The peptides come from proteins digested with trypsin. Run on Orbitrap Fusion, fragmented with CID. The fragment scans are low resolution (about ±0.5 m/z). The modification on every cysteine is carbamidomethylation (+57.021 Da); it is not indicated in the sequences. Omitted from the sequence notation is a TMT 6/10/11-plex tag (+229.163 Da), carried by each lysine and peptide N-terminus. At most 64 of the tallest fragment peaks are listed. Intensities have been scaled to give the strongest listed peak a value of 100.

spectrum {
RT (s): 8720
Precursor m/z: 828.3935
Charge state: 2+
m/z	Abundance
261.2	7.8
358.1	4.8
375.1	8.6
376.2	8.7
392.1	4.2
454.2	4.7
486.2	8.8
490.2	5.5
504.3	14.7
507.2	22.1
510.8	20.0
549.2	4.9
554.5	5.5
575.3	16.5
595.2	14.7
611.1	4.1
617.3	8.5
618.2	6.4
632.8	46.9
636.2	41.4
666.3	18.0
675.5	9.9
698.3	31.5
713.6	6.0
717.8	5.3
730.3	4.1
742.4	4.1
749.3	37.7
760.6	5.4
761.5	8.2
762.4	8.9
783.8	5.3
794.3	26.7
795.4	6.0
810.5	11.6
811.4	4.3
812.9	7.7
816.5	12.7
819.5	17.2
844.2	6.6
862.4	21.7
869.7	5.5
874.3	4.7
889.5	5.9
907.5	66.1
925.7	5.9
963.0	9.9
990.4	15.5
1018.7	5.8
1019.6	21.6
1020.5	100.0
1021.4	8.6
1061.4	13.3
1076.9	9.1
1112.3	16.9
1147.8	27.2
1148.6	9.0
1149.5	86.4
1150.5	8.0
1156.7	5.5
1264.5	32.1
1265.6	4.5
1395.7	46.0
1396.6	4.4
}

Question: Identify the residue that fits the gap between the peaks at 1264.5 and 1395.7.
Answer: Spacing 131.2 -> methionine (M), residue mass 131.0.

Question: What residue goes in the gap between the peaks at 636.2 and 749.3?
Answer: The residue matching the gap of 113.1 is leucine or isoleucine (L/I), residue mass 113.1.

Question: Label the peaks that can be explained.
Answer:
* 261.2 = y2
* 392.1 = y3
* 507.2 = y4
* 636.2 = y5
* 749.3 = y6
* 862.4 = y7
* 990.4 = y8
* 1061.4 = y9
* 595.2 = b3
* 666.3 = b4
* 794.3 = b5
* 907.5 = b6
* 1020.5 = b7
* 1149.5 = b8
* 1264.5 = b9
* 1395.7 = b10
* 375.1 = y3-NH3
* 490.2 = y4-NH3
* 889.5 = b6-H2O
* 819.5 = precursor-H2O++
* 795.4 = b5 M+1
* 1021.4 = b7 M+1
* 1150.5 = b8 M+1
* 1265.6 = b9 M+1
* 1396.6 = b10 M+1

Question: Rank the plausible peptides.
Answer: SDYAQLLEDMQN
Assignment confidence: 0.99

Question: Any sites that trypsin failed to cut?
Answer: The peptide contains none.

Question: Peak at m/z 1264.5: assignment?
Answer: Identity of m/z 1264.5: b9 - the first 9 residues (SDYAQLLED), charge 1+.

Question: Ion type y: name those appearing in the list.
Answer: y2, y3, y4, y5, y6, y7, y8 and y9.